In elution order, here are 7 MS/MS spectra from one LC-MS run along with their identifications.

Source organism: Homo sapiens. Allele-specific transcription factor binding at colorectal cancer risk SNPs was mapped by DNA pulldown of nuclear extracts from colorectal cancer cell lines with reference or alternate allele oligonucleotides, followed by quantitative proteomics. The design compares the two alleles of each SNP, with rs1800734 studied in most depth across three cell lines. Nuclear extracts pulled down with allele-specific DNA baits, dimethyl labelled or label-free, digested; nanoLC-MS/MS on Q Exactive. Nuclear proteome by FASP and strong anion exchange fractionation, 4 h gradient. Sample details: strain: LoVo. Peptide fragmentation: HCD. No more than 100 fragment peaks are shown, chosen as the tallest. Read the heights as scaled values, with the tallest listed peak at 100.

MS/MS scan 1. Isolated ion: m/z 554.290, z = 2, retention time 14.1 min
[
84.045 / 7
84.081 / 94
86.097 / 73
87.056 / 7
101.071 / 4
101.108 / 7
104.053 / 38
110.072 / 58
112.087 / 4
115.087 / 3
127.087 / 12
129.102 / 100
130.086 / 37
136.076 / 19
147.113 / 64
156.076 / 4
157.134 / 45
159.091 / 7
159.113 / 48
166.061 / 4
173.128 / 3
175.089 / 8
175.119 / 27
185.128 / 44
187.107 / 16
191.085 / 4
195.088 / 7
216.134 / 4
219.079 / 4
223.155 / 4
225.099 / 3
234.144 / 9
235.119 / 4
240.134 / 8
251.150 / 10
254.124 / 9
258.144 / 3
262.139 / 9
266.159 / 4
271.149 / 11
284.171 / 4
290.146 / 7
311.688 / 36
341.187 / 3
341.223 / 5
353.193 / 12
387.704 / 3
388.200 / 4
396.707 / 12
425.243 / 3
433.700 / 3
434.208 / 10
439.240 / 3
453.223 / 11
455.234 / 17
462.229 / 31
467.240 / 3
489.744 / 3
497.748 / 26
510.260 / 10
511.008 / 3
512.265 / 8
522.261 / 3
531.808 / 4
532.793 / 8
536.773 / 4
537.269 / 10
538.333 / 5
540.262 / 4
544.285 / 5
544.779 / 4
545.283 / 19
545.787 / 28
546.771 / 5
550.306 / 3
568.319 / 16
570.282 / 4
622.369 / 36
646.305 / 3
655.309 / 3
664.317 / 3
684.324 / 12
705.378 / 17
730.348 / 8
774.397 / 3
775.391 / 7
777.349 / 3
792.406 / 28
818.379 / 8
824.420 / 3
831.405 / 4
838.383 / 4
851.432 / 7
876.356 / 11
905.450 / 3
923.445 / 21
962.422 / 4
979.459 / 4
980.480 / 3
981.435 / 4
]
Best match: LAMSHLNGHK
Conf.: high
Peak annotations:
imm(K-NH3)	84.081
imm(L/I)	86.097
imm(N)	87.056
imm(K)	101.108
imm(M)	104.053
imm(H)	110.072
y1-H2O	129.102
y1-NH3	130.086
y1	147.113
a2	157.134
b2	185.128
internal-MS-CO	191.085
internal-GH	195.088
internal-MS	219.079
internal-HL-CO	223.155
internal-SH	225.099
internal-HL	251.150
y2-H2O	266.159
y2	284.171
y6^2	353.193
y7-H2O^2	387.704
y7-NH3^2	388.200
y7^2	396.707
y8-H2O^2	453.223
y4	455.234
y8^2	462.229
y9^2	497.748
a5	512.265
b5	540.262
precursor-H2O^2	545.283
y5	568.319
y6	705.378
y7-H2O	774.397
y7-NH3	775.391
y7	792.406
y8	923.445

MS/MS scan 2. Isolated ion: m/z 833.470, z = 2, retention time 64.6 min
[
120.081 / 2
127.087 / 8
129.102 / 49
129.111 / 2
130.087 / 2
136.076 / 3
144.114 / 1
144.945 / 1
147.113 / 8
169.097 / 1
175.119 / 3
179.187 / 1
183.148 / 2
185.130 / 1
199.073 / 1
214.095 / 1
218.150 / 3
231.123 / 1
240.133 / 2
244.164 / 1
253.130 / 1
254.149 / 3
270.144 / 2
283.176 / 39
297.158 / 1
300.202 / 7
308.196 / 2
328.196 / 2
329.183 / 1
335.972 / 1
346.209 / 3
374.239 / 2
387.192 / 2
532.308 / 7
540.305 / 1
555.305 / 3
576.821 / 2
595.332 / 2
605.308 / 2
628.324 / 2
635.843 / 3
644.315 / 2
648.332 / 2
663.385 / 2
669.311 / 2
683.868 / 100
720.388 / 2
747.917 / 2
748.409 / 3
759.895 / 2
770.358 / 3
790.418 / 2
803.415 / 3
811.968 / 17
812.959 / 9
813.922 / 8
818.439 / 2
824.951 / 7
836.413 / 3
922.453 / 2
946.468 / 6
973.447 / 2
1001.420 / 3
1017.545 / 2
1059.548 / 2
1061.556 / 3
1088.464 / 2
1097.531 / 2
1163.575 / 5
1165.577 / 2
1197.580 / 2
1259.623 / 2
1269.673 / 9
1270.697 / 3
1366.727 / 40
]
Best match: (carb)-KKPPLLNNADSVQAK
Conf.: fairly high
Could also be: K(carb)KPPLLNNADSVQAK (very low)
These differ only in where the modification sits.
Peak annotations, assuming the first:
y1-H2O	129.102
y1-NH3	130.087
a1	144.114
y1	147.113
y2	218.150
b2-NH3	283.176
b2	300.202
internal-PPL	308.196
y3-H2O	328.196
y3-NH3	329.183
y3	346.209
y5	532.308
y13^2	683.868
y14^2	747.917
precursor-NH3^2	824.951
y9	946.468
y10	1059.548
y12	1269.673
y13	1366.727

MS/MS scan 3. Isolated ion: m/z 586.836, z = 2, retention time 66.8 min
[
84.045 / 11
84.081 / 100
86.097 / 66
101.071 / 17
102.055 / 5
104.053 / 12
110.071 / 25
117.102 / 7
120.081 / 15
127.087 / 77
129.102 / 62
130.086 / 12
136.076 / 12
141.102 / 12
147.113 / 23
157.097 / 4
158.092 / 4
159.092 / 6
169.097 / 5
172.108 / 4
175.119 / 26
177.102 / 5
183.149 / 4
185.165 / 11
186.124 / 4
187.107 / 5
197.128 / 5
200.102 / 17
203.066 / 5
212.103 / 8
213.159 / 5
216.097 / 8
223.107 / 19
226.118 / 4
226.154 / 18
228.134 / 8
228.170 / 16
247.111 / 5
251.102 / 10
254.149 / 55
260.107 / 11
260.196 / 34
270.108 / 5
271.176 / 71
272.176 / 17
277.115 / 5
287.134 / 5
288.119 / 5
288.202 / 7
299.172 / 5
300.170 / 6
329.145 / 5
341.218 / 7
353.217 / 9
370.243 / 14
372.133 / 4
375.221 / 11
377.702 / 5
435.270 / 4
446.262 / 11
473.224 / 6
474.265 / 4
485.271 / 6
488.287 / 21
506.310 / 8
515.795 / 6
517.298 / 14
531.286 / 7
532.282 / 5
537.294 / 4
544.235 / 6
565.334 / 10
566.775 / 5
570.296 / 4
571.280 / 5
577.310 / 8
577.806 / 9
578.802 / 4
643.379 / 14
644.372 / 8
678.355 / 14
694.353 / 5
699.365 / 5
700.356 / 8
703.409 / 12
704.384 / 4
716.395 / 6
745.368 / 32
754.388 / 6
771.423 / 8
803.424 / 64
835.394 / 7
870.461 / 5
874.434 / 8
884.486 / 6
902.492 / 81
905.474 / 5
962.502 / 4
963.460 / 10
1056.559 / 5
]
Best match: (carb)-VKVSQAAADLK
Conf.: high
Peak annotations:
imm(Q-NH3)	84.045
imm(K-NH3)	84.081
imm(L/I)	86.097
imm(Q)	101.071
y1-H2O	129.102
y1-NH3	130.086
y1	147.113
b2-NH3	254.149
y2	260.196
b2	271.176
internal-SQA	287.134
internal-AAAD	329.145
b3-NH3	353.217
b3	370.243
y3	375.221
y4	446.262
y10^2	515.795
y5	517.298
y7-NH3	699.365
y7	716.395
y8	803.424
y9-H2O	884.486
y9	902.492

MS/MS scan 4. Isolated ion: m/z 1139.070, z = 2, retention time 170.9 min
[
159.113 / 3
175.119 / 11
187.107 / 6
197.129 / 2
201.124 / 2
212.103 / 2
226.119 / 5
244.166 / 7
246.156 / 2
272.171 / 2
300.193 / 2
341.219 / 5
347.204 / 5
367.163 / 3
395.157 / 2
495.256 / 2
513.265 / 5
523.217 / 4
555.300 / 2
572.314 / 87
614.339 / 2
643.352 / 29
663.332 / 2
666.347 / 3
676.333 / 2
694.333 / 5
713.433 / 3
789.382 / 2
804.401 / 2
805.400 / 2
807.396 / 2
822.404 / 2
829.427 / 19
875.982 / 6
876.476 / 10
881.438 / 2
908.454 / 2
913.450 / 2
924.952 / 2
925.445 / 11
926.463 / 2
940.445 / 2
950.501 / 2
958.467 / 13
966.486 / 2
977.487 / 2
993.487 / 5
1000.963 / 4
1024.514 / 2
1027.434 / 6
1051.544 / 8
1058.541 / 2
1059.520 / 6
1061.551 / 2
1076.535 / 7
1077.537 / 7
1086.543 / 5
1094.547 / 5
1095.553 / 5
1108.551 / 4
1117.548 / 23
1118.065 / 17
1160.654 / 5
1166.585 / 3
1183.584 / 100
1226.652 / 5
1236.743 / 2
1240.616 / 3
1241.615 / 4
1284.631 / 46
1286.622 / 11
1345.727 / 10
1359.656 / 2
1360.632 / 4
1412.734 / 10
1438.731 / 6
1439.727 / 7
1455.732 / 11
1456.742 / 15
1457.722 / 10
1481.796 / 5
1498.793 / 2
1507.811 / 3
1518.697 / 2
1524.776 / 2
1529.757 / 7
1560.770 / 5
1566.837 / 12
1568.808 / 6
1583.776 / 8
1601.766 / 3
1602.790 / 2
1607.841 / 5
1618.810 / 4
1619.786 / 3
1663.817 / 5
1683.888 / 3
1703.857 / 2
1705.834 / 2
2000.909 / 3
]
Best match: SVLSSGYQK(carb)TPQEWAPQTAR
Conf.: high
Peak annotations:
a2	159.113
y1	175.119
b2	187.107
internal-LS	201.124
internal-PQ	226.119
y2	246.156
b3	300.193
y3	347.204
internal-SSGY	395.157
b6-H2O	513.265
y5	572.314
y6	643.352
a7	666.347
b7-H2O	676.333
b7	694.333
b8	822.404
y7	829.427
y8	958.467
b9	993.487
b10-H2O	1076.535
b10-H2O+i	1077.537
y9	1086.543
b10	1094.547
y19^2	1095.553
y10	1183.584
y11	1284.631
y12	1455.732
y12+i	1456.742
y13	1583.776
b15	1705.834

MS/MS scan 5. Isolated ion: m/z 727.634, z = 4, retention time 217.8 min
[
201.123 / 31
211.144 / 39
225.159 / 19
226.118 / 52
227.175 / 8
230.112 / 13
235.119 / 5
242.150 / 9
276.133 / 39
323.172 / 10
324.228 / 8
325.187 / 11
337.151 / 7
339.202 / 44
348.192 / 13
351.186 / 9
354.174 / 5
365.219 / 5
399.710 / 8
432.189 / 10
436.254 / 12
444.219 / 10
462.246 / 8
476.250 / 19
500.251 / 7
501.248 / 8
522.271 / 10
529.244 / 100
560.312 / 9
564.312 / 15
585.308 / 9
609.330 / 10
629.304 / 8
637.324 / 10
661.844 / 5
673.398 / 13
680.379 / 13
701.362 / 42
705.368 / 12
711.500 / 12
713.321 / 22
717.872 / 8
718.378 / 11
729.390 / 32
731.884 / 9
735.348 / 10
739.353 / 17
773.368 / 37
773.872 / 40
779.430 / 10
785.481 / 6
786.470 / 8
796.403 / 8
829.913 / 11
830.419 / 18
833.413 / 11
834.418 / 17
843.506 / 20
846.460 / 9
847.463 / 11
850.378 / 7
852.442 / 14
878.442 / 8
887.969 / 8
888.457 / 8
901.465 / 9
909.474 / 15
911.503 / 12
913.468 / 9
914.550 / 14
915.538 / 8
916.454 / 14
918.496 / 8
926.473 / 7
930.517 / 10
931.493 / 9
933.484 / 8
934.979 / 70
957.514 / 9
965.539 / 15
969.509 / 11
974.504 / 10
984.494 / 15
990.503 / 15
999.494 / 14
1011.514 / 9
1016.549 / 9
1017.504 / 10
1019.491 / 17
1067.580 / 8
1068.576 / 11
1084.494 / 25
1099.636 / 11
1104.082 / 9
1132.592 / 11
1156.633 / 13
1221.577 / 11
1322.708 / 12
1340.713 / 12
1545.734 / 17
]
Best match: SLFQPQPLQPLLPVQHPHHPSPPQGM
Conf.: high
Peak annotations:
b2	201.123
internal-PQP	323.172
internal-PLL	324.228
internal-PVQ	325.187
internal-QPL	339.202
b3	348.192
internal-QPQ	354.174
y4	432.189
internal-PQPL	436.254
internal-PVQH	462.246
b4	476.250
internal-FQPQ	501.248
y5	529.244
internal-PQPLQ	564.312
b6	701.362
y7	713.321
y14^2	773.368
y14^2+i	773.872
y15^2	829.913
y15^2+i	830.419
y8	850.378
b8	911.503
y17-NH3^2	926.473
y17^2	934.979
y18-NH3^2	990.503
y10	1084.494
y20^2	1104.082
y11	1221.577
y14	1545.734

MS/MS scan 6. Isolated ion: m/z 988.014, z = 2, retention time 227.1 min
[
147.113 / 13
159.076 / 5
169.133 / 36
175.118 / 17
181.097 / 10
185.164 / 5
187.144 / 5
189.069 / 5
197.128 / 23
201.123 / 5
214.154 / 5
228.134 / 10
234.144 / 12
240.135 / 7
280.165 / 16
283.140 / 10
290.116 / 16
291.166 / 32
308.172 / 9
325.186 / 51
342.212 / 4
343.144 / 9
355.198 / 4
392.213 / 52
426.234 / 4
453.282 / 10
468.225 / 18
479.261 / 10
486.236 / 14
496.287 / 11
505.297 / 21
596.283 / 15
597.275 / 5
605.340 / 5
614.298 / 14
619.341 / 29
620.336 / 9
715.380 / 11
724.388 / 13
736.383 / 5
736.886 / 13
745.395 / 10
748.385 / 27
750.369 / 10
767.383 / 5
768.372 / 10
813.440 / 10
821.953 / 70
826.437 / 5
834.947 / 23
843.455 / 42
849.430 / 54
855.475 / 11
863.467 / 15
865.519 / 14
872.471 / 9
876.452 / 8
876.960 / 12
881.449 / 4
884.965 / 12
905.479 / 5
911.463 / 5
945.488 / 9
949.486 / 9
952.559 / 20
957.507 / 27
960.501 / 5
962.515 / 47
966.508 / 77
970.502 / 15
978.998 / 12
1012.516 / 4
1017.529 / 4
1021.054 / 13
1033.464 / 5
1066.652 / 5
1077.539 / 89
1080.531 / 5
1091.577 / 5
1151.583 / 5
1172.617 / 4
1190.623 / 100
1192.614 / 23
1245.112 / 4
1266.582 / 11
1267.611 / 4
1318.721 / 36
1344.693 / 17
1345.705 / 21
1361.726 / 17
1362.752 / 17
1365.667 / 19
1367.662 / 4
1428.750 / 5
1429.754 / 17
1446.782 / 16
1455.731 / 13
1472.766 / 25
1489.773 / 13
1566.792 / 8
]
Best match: MGTPVQK(carb)LDLTENLTGSK
Conf.: high
Peak annotations:
y1	147.113
internal-GT	159.076
internal-PV-CO	169.133
b2	189.069
internal-PV	197.128
internal-VQ	228.134
y2	234.144
b3	290.116
y3	291.166
internal-PVQ	325.186
internal-GTPV	355.198
y4	392.213
internal-TPVQ	426.234
b5-H2O	468.225
b5	486.236
internal-PVQK(carb)	496.287
y5	505.297
b6-H2O	596.283
b6-NH3	597.275
b6	614.298
y6	619.341
y13-H2O^2	736.383
y13-NH3^2	736.886
y13^2	745.395
y7	748.385
b7-H2O	767.383
b7-NH3	768.372
y15-NH3^2	834.947
y15^2	843.455
y8	849.430
b8-NH3	881.449
y16-H2O^2	884.965
y9-NH3	945.488
y9	962.515
precursor-H2O^2	978.998
y10	1077.539
y11-H2O	1172.617
y11	1190.623
y12-NH3	1344.693
y12-NH3+i	1345.705
y12	1361.726
y13-NH3	1472.766
y13	1489.773
b14-NH3	1566.792

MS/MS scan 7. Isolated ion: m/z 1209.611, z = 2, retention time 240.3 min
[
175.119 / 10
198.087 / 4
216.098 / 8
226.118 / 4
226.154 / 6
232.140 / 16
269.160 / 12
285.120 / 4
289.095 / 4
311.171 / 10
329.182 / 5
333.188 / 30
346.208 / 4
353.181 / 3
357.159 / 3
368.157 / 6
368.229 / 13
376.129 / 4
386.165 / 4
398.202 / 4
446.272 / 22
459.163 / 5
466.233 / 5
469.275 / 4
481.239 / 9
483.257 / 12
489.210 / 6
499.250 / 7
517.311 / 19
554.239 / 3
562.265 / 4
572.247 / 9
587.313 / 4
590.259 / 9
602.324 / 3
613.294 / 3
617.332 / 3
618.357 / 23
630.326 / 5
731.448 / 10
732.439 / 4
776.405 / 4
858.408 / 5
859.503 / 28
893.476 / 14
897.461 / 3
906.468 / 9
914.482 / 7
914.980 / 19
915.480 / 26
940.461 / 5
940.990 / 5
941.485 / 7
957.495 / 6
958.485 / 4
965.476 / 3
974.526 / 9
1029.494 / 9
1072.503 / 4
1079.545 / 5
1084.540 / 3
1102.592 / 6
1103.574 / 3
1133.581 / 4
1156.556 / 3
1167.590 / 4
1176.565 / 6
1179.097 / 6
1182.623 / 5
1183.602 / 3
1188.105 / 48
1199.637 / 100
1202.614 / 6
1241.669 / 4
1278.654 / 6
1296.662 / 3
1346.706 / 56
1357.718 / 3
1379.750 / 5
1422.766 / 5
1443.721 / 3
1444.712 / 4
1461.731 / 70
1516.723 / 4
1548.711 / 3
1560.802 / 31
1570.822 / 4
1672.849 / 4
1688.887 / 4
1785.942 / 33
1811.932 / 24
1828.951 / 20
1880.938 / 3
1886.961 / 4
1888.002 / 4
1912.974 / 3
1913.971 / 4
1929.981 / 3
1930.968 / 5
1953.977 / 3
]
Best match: ISQC(cam)TPK(carb)VDFPQDQLTALTGR
Conf.: high
Peak annotations:
y1	175.119
internal-SQ-H2O	198.087
internal-SQ	216.098
internal-PQ	226.118
y2	232.140
internal-PK(carb)	269.160
internal-QC(cam)	289.095
b3-H2O	311.171
b3	329.182
y3	333.188
internal-PK(carb)V	368.229
internal-SQC(cam)	376.129
y4	446.272
internal-TPK(carb)V	469.275
internal-PK(carb)VD	483.257
b4	489.210
y5	517.311
a5	562.265
b5-H2O	572.247
b5	590.259
y6	618.357
internal-PK(carb)VDF	630.326
b7	858.408
y8	859.503
y16-NH3^2	906.468
y16^2	914.980
y16^2+i	915.480
b8-NH3	940.461
y9	974.526
b9	1072.503
y10	1102.592
y11	1199.637
y12	1346.706
y13-H2O	1443.721
y13-H2O+i	1444.712
y13	1461.731
y14	1560.802
y16-NH3	1811.932
y16	1828.951
y17-NH3	1912.974
y17-NH3+i	1913.971